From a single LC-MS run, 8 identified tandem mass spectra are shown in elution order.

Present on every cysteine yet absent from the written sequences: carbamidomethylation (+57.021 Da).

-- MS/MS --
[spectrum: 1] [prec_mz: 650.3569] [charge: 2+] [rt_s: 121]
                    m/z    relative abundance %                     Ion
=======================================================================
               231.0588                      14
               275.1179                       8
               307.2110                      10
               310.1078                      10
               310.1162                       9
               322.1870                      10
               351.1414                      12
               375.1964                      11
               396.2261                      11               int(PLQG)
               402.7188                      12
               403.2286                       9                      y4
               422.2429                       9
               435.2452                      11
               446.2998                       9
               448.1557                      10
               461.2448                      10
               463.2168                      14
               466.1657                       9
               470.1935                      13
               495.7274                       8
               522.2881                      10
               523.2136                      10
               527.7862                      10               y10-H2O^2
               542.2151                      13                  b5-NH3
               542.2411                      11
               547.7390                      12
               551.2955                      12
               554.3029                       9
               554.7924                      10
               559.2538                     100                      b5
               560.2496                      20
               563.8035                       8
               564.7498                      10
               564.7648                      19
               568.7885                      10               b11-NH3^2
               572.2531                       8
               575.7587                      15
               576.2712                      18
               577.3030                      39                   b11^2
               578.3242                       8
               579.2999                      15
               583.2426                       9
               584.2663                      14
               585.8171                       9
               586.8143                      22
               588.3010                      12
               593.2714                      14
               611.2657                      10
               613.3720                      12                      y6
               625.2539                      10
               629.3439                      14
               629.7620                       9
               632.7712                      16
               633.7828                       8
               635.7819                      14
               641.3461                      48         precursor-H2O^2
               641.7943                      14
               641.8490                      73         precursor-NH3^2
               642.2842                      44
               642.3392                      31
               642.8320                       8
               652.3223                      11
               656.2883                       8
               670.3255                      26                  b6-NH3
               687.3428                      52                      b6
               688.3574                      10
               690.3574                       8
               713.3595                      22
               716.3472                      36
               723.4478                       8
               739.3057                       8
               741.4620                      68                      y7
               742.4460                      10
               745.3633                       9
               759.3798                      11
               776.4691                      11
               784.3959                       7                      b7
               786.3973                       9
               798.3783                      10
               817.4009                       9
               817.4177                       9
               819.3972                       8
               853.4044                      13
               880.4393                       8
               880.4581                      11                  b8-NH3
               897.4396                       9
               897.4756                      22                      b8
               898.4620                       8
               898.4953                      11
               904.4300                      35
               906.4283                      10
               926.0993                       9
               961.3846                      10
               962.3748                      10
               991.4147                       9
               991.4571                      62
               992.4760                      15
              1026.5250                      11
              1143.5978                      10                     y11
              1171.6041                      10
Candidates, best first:
* RAESDKPLQGAK (0.99)
Error: +3.8 ppm
Bond coverage: 6 of 11
Neutral mass: 1298.699 Da
Order not fixed by the main ion series: A2-D5, Q9-A11

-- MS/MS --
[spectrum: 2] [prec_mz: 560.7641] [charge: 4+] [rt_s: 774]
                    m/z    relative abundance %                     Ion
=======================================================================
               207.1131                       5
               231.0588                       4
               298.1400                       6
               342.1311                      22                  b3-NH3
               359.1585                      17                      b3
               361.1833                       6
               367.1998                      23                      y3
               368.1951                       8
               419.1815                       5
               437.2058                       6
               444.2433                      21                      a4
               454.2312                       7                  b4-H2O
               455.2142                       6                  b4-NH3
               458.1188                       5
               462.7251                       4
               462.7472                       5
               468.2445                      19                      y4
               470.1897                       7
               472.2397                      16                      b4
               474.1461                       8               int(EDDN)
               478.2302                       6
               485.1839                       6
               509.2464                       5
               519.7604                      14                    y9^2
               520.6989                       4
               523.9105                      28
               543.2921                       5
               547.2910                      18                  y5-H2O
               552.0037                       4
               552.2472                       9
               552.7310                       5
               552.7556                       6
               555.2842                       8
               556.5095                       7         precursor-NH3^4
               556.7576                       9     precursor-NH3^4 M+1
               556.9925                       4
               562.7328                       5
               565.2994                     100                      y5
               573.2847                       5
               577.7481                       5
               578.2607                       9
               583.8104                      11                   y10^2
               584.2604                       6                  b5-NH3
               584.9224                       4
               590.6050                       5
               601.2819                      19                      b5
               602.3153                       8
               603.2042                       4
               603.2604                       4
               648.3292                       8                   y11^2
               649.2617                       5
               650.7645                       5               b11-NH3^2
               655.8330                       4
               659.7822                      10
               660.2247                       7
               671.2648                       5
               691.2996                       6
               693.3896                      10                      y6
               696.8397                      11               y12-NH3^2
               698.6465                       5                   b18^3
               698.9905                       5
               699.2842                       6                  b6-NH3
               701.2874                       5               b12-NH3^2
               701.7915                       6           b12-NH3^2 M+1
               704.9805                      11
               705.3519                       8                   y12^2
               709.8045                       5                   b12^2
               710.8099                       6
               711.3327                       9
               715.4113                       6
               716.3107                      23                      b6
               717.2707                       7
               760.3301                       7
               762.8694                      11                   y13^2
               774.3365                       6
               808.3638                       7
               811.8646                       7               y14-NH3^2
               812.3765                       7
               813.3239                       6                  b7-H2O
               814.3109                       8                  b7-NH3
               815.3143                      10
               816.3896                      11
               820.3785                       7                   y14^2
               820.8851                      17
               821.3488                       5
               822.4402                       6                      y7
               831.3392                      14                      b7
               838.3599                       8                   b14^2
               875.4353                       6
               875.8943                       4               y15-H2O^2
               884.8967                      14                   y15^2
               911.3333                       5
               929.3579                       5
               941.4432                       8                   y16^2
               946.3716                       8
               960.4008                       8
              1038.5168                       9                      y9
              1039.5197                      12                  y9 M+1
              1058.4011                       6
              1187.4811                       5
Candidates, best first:
* KDDIEDDNEKDTEKPTYGK (0.99)
Error: +6.5 ppm
Bond coverage: 14 of 18
Neutral mass: 2239.027 Da
Order not fixed by the main ion series: K1-D3, D11-T12, Y17-G18

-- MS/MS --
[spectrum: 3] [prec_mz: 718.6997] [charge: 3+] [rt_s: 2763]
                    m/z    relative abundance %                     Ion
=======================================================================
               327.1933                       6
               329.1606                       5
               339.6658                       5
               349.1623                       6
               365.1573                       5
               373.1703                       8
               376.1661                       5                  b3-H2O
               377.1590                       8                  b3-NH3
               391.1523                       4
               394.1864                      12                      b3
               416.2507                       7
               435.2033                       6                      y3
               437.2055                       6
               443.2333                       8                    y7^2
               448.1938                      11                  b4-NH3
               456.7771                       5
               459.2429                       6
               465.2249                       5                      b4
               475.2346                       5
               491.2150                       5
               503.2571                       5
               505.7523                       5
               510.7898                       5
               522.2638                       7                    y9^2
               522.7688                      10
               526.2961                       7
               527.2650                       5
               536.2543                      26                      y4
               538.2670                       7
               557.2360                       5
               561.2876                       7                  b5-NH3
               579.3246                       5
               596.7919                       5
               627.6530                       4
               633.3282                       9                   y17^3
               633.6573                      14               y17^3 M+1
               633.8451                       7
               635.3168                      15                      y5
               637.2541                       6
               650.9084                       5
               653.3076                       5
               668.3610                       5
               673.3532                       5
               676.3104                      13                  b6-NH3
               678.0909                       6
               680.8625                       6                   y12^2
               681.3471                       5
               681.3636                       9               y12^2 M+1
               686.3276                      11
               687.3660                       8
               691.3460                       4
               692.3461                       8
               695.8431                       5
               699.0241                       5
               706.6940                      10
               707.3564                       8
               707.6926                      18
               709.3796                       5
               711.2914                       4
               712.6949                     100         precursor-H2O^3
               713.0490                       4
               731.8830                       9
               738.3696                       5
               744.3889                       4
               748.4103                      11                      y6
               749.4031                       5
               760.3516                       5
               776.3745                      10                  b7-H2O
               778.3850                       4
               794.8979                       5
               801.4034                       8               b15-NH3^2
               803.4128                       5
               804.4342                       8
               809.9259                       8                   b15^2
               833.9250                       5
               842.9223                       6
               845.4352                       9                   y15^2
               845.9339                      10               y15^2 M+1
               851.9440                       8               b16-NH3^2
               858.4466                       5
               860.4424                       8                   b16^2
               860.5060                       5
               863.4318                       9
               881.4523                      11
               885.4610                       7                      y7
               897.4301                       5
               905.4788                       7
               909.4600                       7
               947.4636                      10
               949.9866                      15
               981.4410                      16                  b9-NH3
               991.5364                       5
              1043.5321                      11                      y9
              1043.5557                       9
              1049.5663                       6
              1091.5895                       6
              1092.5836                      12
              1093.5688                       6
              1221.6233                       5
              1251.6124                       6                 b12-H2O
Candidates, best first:
* QQHAIDTFGIGTHLVTCQK (0.99)
Error: +3.9 ppm
Bond coverage: 10 of 18
Neutral mass: 2153.077 Da
Order not fixed by the main ion series: I5-T7, F8-I10, G11-T12, C17-K19

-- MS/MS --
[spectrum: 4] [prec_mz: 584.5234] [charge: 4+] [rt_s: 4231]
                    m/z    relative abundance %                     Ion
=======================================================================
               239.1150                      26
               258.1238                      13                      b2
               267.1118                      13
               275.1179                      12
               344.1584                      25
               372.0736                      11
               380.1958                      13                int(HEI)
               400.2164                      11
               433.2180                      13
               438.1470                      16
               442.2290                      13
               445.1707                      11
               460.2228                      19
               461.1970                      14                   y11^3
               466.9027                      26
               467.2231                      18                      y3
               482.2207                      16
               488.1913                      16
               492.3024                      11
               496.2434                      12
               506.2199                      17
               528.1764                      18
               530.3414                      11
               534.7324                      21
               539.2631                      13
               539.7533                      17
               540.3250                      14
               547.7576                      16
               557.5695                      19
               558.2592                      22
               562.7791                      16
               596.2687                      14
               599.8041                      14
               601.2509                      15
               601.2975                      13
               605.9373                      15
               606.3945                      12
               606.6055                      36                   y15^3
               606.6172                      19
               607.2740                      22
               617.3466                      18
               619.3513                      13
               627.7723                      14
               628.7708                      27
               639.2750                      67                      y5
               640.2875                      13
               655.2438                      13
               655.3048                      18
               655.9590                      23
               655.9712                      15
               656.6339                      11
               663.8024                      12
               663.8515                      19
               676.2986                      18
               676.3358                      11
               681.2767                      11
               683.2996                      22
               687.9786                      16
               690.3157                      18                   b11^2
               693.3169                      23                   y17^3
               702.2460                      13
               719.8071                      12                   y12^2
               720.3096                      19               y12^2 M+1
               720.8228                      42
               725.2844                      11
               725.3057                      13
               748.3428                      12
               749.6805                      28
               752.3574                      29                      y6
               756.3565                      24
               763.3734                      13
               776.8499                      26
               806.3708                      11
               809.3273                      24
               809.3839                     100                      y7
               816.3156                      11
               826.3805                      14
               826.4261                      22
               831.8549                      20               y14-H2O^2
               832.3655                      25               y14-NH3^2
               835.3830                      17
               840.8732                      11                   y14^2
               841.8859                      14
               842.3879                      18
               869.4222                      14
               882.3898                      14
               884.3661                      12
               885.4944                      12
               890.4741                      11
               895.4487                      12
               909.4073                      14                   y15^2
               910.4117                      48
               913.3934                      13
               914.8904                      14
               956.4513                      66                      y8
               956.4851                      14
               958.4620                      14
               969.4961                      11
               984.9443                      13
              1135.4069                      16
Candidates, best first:
* AWLFHEIGQCHFGLGDYER (0.99)
Error: +0.2 ppm
Bond coverage: 10 of 18
Neutral mass: 2334.064 Da
Order not fixed by the main ion series: A1-W2, L3-F4, E6-I7, Q9-H11, G15-D16, Y17-R19

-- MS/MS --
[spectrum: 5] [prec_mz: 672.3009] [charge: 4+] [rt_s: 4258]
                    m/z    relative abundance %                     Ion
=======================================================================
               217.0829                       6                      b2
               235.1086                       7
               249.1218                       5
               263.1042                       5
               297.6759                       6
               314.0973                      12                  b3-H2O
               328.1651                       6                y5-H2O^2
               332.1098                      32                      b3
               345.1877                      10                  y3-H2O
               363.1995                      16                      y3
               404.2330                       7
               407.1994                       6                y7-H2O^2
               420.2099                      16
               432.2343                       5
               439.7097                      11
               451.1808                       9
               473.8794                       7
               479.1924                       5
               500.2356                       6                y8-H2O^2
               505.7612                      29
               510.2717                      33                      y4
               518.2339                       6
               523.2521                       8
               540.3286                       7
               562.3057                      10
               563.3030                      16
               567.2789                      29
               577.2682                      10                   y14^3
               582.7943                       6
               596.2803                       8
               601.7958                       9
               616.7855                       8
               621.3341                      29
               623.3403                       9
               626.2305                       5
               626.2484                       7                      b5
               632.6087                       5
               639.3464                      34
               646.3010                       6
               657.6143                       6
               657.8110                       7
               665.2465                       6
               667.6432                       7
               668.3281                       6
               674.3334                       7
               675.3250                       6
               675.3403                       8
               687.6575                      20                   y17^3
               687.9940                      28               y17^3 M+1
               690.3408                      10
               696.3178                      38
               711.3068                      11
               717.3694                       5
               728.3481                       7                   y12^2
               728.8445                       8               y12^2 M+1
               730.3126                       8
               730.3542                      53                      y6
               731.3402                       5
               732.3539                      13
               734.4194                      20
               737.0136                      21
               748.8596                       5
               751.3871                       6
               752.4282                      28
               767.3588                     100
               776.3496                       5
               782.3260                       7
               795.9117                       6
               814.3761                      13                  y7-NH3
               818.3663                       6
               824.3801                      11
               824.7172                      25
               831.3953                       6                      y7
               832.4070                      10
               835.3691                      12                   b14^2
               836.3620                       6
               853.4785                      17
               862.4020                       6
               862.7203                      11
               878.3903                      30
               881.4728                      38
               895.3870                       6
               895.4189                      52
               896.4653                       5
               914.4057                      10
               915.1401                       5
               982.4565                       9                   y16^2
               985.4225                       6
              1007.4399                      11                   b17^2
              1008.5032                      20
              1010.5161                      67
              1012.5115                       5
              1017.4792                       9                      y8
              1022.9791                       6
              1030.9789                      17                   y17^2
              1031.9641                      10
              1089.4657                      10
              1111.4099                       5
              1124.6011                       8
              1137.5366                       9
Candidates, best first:
* TDDFFPYAHHPHGFWTGYFTSR (0.99)
Error: -3.0 ppm
Bond coverage: 12 of 21
Neutral mass: 2685.174 Da
Order not fixed by the main ion series: T1-D2, Y7-A8, P11-F14, T20-R22

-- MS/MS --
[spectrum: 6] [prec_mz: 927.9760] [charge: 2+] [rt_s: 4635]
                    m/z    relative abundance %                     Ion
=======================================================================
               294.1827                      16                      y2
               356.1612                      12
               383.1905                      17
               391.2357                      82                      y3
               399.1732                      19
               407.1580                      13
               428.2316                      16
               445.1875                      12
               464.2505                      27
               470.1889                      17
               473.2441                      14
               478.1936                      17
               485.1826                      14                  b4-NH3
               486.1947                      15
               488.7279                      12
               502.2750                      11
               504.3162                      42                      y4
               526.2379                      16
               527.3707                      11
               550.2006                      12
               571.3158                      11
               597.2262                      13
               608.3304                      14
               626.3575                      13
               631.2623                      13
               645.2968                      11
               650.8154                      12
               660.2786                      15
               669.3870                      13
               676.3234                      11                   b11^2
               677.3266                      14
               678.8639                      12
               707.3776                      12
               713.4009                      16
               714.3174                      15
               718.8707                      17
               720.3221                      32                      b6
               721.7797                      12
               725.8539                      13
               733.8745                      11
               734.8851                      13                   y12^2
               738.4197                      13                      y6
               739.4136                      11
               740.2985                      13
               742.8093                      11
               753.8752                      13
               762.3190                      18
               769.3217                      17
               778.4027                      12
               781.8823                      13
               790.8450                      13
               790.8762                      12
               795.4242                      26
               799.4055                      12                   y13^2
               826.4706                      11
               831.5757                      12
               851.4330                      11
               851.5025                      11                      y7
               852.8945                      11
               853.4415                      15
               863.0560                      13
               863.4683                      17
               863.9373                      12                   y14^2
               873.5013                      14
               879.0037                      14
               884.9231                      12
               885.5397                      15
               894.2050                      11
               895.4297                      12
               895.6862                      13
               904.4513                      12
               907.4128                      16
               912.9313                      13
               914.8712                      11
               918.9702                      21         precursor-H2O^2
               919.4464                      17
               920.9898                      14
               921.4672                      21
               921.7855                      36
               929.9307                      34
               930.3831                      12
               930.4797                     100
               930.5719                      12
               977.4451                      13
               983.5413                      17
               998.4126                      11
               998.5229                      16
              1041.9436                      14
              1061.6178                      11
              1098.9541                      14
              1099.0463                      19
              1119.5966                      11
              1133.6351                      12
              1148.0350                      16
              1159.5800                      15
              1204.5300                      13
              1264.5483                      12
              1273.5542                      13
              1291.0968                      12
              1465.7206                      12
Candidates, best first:
* KEEDAFHFIAYIPFK (0.99)
Error: +1.2 ppm
Bond coverage: 9 of 14
Neutral mass: 1853.937 Da
Order not fixed by the main ion series: D4-F6, H7-F8, A10-Y11, F14-K15

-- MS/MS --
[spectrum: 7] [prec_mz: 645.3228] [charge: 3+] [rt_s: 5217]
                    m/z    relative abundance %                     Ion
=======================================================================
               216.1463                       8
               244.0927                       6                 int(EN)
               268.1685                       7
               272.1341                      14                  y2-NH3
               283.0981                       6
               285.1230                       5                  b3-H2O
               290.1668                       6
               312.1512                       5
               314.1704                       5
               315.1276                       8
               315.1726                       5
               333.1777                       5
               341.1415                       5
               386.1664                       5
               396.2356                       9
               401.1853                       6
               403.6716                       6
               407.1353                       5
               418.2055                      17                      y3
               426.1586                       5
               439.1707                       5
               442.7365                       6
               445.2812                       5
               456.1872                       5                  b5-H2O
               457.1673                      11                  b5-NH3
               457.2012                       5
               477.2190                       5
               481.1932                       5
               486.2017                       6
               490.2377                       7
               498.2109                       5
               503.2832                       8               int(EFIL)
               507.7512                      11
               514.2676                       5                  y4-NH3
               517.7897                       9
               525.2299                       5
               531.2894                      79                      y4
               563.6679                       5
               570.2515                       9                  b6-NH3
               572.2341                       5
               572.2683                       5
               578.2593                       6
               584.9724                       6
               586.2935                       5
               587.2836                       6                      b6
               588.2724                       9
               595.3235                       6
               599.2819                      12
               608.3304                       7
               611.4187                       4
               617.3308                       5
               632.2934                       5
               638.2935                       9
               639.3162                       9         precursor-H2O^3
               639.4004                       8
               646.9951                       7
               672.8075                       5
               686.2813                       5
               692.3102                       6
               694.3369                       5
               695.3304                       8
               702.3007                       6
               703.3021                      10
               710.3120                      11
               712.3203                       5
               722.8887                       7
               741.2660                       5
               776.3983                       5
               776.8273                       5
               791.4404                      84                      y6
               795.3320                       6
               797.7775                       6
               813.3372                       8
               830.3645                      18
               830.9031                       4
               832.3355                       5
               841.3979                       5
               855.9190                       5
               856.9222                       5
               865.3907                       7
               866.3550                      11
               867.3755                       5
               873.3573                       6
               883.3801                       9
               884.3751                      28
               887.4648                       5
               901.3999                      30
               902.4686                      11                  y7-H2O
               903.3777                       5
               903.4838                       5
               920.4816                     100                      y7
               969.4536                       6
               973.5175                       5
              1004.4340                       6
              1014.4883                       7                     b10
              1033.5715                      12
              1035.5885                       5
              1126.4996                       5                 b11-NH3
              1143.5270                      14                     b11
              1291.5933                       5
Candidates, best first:
* SSQGNIEQAVEFILENR (0.90)
Error: -3.9 ppm
Bond coverage: 5 of 16
Neutral mass: 1932.947 Da
Order not fixed by the main ion series: S1-I6, E7-V10, F12-I13, E15-R17

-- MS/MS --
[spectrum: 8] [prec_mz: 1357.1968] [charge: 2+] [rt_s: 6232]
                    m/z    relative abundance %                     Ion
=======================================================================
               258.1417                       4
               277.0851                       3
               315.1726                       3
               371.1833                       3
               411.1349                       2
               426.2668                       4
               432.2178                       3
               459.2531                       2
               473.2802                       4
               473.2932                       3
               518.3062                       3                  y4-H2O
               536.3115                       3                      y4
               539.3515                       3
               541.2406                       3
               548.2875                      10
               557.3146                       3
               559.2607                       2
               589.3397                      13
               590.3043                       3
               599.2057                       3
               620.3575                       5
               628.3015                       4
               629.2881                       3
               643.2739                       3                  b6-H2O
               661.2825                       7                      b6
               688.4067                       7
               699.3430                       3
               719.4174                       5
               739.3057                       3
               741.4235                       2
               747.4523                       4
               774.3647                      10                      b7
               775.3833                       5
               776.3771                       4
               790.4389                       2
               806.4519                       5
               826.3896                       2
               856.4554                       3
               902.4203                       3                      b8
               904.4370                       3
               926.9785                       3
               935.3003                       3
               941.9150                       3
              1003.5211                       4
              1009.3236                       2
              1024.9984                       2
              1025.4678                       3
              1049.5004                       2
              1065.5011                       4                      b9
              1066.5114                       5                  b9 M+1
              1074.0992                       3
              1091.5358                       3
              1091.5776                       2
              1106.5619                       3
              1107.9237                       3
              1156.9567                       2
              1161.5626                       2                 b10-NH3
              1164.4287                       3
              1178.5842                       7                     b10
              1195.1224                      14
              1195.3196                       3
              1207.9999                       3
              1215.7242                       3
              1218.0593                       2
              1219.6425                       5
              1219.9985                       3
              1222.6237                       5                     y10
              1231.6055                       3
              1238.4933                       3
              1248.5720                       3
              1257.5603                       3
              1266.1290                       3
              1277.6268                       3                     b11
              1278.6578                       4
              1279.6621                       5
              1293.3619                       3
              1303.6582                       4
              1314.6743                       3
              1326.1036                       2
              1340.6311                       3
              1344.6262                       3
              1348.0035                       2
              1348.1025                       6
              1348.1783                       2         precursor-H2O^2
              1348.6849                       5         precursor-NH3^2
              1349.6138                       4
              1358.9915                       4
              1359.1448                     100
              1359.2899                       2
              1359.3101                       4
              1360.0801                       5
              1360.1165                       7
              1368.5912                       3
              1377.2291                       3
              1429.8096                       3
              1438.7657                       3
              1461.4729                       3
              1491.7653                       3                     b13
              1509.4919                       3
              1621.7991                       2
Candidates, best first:
* DTLMEALQYLVLTSEVEEIEIFK (0.90)
Error: -1.1 ppm
Bond coverage: 8 of 22
Neutral mass: 2712.379 Da
Order not fixed by the main ion series: D1-A6, L12-T13, S14-I19, E20-K23

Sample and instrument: The sample under study is from Adineta vaga. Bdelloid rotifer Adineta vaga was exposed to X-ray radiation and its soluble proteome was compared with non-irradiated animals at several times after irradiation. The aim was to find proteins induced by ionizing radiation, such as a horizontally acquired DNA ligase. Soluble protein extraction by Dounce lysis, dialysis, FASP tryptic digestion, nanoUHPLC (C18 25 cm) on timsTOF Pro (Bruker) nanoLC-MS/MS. Recorded for this sample: material: whole animal soluble protein extract. The digestion used trypsin. Spectra from timsTOF Pro.